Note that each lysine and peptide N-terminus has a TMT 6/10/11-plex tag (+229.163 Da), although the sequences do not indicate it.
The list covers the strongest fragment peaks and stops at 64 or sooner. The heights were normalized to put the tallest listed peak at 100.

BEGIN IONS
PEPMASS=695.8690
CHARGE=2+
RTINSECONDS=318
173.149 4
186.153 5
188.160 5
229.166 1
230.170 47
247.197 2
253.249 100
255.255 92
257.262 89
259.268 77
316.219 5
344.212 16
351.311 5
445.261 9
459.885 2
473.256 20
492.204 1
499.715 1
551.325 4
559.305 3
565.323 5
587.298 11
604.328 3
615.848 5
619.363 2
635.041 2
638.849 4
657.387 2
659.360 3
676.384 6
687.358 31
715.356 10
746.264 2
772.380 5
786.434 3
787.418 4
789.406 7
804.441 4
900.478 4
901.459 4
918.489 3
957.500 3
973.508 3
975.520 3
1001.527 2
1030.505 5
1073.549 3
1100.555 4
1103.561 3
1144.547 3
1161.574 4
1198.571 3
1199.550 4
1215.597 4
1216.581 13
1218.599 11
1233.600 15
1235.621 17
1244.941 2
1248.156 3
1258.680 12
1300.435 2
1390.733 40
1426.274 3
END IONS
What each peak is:
m/z 230.170: whole tag
m/z 1390.733: prec
m/z 687.358: prec-NH3++
m/z 473.256: b2
m/z 344.212: b1
m/z 1258.680: b7
m/z 587.298: b3
m/z 715.356: b4
m/z 445.261: a2
m/z 676.384: y4
m/z 565.323: b6++
m/z 316.219: a1
m/z 1030.505: y7-NH3
m/z 772.380: b5
m/z 901.459: y6-NH3
m/z 900.478: y6-H2O
m/z 787.418: y5-NH3
m/z 804.441: y5
m/z 559.305: a3
m/z 659.360: y4-NH3
m/z 786.434: y5-H2O
m/z 918.489: y6
m/z 619.363: y3
m/z 657.387: int NQGK
Proposed peptides:
1. NENQGKEN (confidence 0.99)
Modified residues: only the fixed ones
Elemental formula: C51[13C]8H97N15[15N]2O21
Calculated monoisotopic mass: 1389.7254 Da
Mass error: -1.4 ppm
Explained intensity: 33%
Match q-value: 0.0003
Observed mass: 1389.723 Da

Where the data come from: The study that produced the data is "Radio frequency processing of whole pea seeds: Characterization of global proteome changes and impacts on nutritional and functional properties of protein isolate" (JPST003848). The sample originates from Lathyrus oleraceus subsp. oleraceus. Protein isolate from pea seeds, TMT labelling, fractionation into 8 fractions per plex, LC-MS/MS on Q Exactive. The sample: material: seed protein isolate. Peptides were produced with trypsin as the protease. The peptides were measured on Q Exactive.